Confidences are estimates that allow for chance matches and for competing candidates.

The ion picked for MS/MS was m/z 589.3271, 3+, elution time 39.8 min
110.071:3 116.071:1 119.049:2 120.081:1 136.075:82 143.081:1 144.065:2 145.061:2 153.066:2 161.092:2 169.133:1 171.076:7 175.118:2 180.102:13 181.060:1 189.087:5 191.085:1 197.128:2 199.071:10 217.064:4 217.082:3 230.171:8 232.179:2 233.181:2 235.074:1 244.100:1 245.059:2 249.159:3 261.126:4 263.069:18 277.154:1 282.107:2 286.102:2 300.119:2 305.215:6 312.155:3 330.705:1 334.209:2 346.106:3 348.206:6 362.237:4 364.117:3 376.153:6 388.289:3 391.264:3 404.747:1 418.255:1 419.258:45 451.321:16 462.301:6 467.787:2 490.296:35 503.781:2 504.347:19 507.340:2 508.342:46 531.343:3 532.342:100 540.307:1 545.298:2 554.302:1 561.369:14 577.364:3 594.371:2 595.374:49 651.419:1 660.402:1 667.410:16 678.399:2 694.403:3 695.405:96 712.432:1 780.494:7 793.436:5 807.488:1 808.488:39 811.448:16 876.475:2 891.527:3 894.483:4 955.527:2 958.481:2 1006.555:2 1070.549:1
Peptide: (tmtpro)-NIYLM(ox)DTSGK(tmtpro)
Chance of being right: 99%
Cleavages seen: 9 of 9
Protein match: Replication protein A 70 kDa DNA-binding subunit (RPA1, P27694)
Position in protein: 345-354
Taxon: Homo sapiens
Observed mass: 1764.959 Da
Residues whose order the peaks leave open: none
Peak assignments: 136.075 = immonium Y | 145.061 = int(SG) | 161.092 = int(TS-CO) | 171.076 = int(TS-H2O) | 189.087 = int(TS) | 199.071 = int(DT-H2O) | 217.082 = int(DT) | 235.074 = int(M(ox)D-CO) | 249.159 = int(IY-CO) | 261.126 = int(LM(ox)) | 263.069 = int(M(ox)D) | 277.154 = int(IY) | 305.215 = intact tag | 346.106 = int(M(ox)DT-H2O) | 364.117 = int(M(ox)DT) | 376.153 = int(LM(ox)D) | 391.264 = a1 | 419.258 = b1 | 451.321 = y1 | 504.347 = a2 | 508.342 = y2 | 532.342 = b2 | 577.364 = y3-H2O | 595.374 = y3 | 667.410 = a3 | 695.405 = b3 | 780.494 = a4 | 793.436 = y5-H2O | 808.488 = b4 | 811.448 = y5 | 891.527 = b5-CH4SO | 894.483 = y6-CH4SO | 955.527 = b5 | 958.481 = y6 | 1006.555 = b6-CH4SO | 1070.549 = b6

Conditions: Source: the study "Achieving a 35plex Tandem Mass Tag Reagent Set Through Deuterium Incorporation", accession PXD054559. Sample: Homo sapiens. The peptides result from digestion with trypsin. Ions fragmented via HCD.